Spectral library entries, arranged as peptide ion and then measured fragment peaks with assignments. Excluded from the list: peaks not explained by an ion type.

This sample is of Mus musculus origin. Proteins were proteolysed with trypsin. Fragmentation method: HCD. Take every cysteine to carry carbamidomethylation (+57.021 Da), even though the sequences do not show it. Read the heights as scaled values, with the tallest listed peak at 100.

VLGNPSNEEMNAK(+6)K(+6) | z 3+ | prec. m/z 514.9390
102.055 11 E immonium
135.122 46 y1-H2O
136.106 11 y1-NH3
153.133 23 y1
157.097 13 int PS-CO
172.072 18 int GN
185.092 16 int PS
185.165 100 a2
213.160 32 b2
281.124 6 int NPS-H2O
285.155 7 int LGN
287.248 9 y2
299.135 6 int NPS
358.285 7 y3
384.224 6 b4
428.179 7 int PSNE
472.328 9 y4
531.767 7 y9 2+
571.288 10 y10-H2O 2+
571.783 15 y10-NH3 2+
580.294 87 y10 2+
603.368 15 y5
665.824 6 y12 2+
666.324 7 y12 2+ isotope
722.363 6 y13 2+
732.411 14 y6
861.453 11 y7
975.496 19 y8
1062.528 21 y9
1159.578 18 y10
Est. probability: 0.99

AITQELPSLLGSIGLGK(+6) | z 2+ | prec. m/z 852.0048
135.122 10 y1-H2O
157.133 25 a2
185.128 25 b2
201.123 10 int SL
210.154 12 y2
212.103 11 int TQ-H2O
230.113 43 int TQ
243.134 9 int EL
258.108 13 int QE
268.166 12 b3-H2O
341.144 9 int TQE-H2O
359.155 34 int TQE
371.192 11 int QEL
380.259 21 y4
472.240 10 int ITQE
493.343 13 y5
525.266 13 b5-H2O
543.277 26 b5
580.377 9 y6
637.396 22 y7
750.482 13 y8
1029.646 8 y11-H2O
1047.648 100 y11
1160.734 14 y12
1289.779 10 y13
Est. probability: 0.99

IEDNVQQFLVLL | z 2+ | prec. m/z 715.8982
101.071 7 Q immonium
120.081 77 F immonium
132.102 12 y1
185.165 32 int LV-CO
213.159 30 int LV
215.139 10 a2
243.134 18 b2
245.186 100 y2
257.124 14 int QQ
261.160 13 int FL
329.145 7 int DNV
359.119 7 int EDN
389.218 9 int QFL
404.193 7 int QQF
458.187 8 int EDNV
554.245 7 b5-NH3
571.273 19 b5
682.306 9 b6-NH3
699.331 14 b6
810.360 17 b7-NH3
827.388 32 b7
957.430 22 b8-NH3
974.457 42 b8
1070.514 12 b9-NH3
1087.538 11 b9
Est. probability: 0.99

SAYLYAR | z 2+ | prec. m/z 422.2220
131.082 55 a2
136.076 100 Y immonium
158.092 4 y1-NH3
159.077 18 b2
175.119 25 y1
207.113 6 int AY-CO
229.130 6 y2-NH3
235.108 5 int AY
246.156 7 y2
249.160 22 int YL-CO
277.154 9 int YL
322.140 6 b3
392.193 7 y3-NH3
409.219 48 y3
505.277 2 y4-NH3
522.304 46 y4
668.340 2 y5-NH3
685.367 45 y5
756.405 3 y6
Est. probability: 0.99